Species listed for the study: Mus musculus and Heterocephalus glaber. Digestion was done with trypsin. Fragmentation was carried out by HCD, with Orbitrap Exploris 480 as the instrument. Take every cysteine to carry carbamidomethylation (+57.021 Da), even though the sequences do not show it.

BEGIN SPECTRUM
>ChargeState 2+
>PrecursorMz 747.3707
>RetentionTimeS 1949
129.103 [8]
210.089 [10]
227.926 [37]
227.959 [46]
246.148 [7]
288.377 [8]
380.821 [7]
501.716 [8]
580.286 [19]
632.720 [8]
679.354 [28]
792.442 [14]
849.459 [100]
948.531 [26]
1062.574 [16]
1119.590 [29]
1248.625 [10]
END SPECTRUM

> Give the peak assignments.
y5 at 580.286, y6 +V at 679.354, y7 +L at 792.442, y8 +G at 849.459, y9 +V at 948.531, y10 +N at 1062.574, y11 +G at 1119.590, y12 +E at 1248.625

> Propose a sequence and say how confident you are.
GSTEGNVGLVNYAGR (confident)